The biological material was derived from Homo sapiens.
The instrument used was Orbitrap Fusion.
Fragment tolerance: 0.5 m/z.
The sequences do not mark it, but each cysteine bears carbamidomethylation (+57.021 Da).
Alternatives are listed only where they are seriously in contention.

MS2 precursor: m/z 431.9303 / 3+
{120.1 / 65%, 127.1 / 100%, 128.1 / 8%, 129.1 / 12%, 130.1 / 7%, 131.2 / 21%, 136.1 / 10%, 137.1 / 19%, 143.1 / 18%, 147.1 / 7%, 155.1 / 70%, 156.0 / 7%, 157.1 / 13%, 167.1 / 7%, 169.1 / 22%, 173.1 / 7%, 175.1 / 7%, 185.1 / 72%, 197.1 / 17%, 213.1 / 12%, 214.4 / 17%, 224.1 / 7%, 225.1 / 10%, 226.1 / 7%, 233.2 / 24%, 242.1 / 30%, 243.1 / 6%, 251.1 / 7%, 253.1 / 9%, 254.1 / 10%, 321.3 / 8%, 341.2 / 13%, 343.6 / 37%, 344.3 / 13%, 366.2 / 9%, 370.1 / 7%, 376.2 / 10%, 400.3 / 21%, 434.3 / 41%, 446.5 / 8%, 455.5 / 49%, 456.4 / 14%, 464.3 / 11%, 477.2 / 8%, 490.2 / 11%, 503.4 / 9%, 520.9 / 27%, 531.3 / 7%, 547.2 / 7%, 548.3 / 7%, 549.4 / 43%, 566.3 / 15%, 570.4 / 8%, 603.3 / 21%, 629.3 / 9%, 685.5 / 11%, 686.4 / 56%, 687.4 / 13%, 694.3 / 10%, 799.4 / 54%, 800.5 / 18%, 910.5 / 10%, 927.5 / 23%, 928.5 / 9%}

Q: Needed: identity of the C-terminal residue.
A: Arginine, i.e. R.

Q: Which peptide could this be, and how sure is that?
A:
  GPVLQLHDLK[+8.0142]R[+10.0083] (0.99)

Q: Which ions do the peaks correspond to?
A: 127.1 a2, 137.1 b2-H2O, 155.1 b2, 167.1 y1-H2O, 185.1 y1, 254.1 b3, 321.3 y2, 343.6 y5^2, 400.3 y6^2, 434.3 y3, 464.3 y7^2, 477.2 b5-H2O, 520.9 y8^2, 531.3 y4-H2O, 549.4 y4, 570.4 y9^2, 686.4 y5, 687.4 y5 13C, 799.4 y6, 800.5 y6 13C, 910.5 y7-NH3, 927.5 y7, 928.5 y7 13C

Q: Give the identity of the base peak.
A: The peak at m/z 127.1 is the ion a2, which here means the first 2 residues (GP), charge 1+, minus CO.

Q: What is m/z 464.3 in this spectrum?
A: The m/z 464.3 peak is y7^2, meaning the last 7 residues (QLHDLKR), charge 2+.

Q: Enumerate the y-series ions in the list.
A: y1, y2, y3, y4, y5, y6, y7, y8 and y9.